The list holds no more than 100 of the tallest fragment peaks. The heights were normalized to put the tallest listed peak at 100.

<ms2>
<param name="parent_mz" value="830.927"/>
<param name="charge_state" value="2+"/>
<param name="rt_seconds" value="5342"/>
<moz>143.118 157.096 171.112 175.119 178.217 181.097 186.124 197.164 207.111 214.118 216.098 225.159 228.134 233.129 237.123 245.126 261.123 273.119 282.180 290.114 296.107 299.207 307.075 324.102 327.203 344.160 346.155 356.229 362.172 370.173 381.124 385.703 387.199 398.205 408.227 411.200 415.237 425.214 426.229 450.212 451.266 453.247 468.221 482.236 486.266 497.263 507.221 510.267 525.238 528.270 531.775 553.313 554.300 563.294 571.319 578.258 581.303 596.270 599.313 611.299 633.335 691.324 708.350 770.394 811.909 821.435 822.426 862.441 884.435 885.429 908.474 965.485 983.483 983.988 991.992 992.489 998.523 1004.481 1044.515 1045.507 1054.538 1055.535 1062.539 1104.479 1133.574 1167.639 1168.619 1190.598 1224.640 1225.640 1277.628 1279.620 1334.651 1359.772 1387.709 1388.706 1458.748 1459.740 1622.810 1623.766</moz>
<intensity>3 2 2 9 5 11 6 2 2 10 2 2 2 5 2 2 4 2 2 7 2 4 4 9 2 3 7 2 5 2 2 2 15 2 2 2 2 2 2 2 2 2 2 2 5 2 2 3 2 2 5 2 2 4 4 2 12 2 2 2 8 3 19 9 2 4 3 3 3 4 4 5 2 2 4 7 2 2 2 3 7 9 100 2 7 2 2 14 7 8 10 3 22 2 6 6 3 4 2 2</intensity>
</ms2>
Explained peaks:
- 175.119: y1 +R
- 451.266: y3 +YL
- 611.299: y4 +C(cam)
- 708.350: y5 +P
- 821.435: y6 +L
- 908.474: y7 +S
- 965.485: y8 +G
- 1062.539: y9 +P
- 531.775: y9++
- 1133.574: y10 +A
- 1190.598: y11 +G
- 1277.628: y12 +S
- 1334.651: y13 +G
- 157.096: b2 +GV
- 214.118: b3 +G
- 327.203: b4 +L
- 599.313: b8
- 691.324: y5-NH3
- 1045.507: y9-NH3
- 453.247: b6-H2O
- 510.267: b7-H2O
- 581.303: b8-H2O
- 186.124: a3
- 299.207: a4
- 571.319: a8
- 143.118: int(GL-CO)
- 171.112: int(GL)
- 216.098: int(SGA)
- 228.134: int(GLG)
- 273.119: int(GSGA)
Call: GVGLGSGAPGSLPC(cam)YLR
Match probability: 99%
Formula: C72H117N21O22S; Calculated mass: 1659.8403 Da; Share of listed intensity explained: 52%; From protein: Progestin and adipoQ receptor family member 4 (PAQR4, Q8N4S7)
Probable second peptide in the scan: YC(cam)GKPYTYAYGLGLNHFVPDR [z=3] - b2 324.102, b3 381.124, y3 387.199, y4 486.266, y5 633.335, y6 770.394, y7 884.435, y9 1054.538, b9 1104.479, y11 1224.640, y12 1387.709, y13 1458.748

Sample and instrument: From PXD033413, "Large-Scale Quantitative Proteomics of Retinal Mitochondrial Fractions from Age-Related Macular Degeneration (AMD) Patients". The sample under study is from Homo sapiens. Sample details: material: retinal pigment epithelium, organelle-enriched fraction; clinical group: early AMD (Minnesota Grading System stage 2). The digestion used trypsin. Recorded on Orbitrap Fusion Lumos.